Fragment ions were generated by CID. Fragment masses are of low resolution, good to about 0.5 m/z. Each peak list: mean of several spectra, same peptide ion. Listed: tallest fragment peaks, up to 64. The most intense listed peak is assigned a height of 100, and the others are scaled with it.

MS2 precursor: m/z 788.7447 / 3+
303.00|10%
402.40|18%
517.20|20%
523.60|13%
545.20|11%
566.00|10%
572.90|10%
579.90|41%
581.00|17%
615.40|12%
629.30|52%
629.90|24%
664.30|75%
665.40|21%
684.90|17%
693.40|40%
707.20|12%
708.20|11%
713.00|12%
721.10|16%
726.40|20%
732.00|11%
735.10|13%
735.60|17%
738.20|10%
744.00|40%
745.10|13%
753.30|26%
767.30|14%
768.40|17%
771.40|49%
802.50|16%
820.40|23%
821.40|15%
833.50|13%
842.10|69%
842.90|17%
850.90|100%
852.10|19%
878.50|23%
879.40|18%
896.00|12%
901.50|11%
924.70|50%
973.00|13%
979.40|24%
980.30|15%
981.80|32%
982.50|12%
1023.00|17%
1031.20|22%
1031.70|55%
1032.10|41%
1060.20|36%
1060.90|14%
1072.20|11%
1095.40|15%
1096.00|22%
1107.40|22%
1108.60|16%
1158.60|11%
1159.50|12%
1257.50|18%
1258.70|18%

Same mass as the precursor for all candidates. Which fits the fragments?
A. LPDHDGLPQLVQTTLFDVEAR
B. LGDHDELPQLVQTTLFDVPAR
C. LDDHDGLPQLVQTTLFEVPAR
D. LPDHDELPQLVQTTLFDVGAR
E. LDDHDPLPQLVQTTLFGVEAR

Option D: LPDHDELPQLVQTTLFDVGAR. Matched b and y ion counts: 4 for A, 3 for B, 5 for C, 22 for D and 5 for E.

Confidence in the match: high, 99%
Peak assignments: 303.00 y3; 517.20 y5; 664.30 y6; 878.50 y8; 979.40 y9; 1107.40 y10; 707.20 b6; 820.40 b7; 1158.60 b10; 579.90 b10^2; 1257.50 b11; 629.30 b11^2; 693.40 b12^2; 744.00 b13^2; 850.90 b15^2; 924.70 b16^2; 981.80 b17^2; 1031.70 b18^2; 1060.20 b19^2; 1096.00 b20^2; 842.10 b15-18^2; 973.00 b17-18^2; 665.40 y6 M+1; 821.40 b7 M+1; 980.30 y9 M+1; 1108.60 y10 M+1